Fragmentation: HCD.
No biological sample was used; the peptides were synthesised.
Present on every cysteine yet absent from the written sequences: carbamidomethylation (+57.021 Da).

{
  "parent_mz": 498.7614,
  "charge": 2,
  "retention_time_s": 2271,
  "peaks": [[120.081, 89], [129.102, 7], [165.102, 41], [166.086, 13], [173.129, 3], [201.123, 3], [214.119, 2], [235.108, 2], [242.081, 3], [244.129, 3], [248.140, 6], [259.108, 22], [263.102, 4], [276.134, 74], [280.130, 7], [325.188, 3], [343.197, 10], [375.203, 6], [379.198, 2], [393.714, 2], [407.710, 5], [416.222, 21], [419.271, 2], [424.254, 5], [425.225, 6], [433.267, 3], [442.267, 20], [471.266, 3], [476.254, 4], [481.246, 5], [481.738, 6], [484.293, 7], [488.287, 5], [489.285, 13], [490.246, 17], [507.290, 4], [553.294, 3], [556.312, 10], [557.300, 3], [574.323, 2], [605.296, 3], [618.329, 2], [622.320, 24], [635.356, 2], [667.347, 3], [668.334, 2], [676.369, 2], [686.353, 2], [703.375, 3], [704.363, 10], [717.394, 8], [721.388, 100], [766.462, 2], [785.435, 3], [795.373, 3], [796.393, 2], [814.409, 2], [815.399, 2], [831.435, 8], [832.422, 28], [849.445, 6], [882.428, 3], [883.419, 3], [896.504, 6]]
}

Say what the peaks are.
y1+ +F = 166.086 | y2+ +N = 280.130 | y3+ +V = 379.198 | y4+ +K = 507.290 | y5+ +D = 622.320 | y6+ +V = 721.388 | y7+ +Q = 849.445 | y7++ = 425.225 | b2+ +FQ = 276.134 | b3+ +V = 375.203 | b5+ +DK = 618.329 | b6+ +V = 717.394 | b7+ +N = 831.435 | b7++ = 416.222 | y2-NH3+ = 263.102 | y4-H2O+ = 489.285 | y5-NH3+ = 605.296 | y6-H2O+ = 703.375 | y6-NH3+ = 704.363 | y7-NH3+ = 832.422 | b2-NH3+ = 259.108 | b7-NH3+ = 814.409 | b7-NH3++ = 407.710 | a2+ = 248.140 | p-NH3++ = 490.246 | internal-VN = 214.119 | internal-DK = 244.129 | internal-VDK = 343.197 | internal-VDKV = 442.267 | F immonium = 120.081

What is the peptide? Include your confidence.
FQVDKVNF (confidence 99%)